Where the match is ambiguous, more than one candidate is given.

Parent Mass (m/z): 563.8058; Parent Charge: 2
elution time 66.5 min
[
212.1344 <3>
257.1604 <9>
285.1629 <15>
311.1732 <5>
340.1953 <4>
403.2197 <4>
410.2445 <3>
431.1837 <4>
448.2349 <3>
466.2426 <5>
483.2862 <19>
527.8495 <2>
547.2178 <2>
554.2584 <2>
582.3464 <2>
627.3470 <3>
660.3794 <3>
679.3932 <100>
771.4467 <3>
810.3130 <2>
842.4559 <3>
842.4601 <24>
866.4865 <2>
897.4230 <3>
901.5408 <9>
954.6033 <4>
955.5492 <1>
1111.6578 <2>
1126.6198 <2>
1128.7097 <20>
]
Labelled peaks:
582.3464  y(5)
679.3932  y(6)
340.1953  y(6)^2
842.4559  y(7)
955.5492  y(8)
285.1629  b(3)
466.2426  y(4)-NH3
257.1604  a(3)
311.1732  internal VPN
Proposed peptide: GNIYPVPNPR [fairly high]
Modified residues: none
Monoisotopic mass: 1125.5931 Da
Precursor error: +3.5 ppm
Explained intensity: 55%
Cleavages seen: 4 of 9
Source protein: L-2-hydroxyglutarate dehydrogenase, mitochondrial (XELAEV_18039619mg, A0A974C7W8)
Stretches of unproven order: G1-N2, V6-R10

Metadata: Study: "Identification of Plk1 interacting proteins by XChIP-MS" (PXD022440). The biological material was derived from Xenopus laevis. Formaldehyde cross-linked nuclei, sonication, immunoprecipitation with anti-Plk1 or pre-immune serum on protein A Sepharose, short SDS-PAGE, in-gel trypsin digestion; nanoRSLC C18 75 cm, 180 min gradient, TripleTOF 4600, DDA top 20 CID. The sample was digested using trypsin. Which instrument? TripleTOF 4600.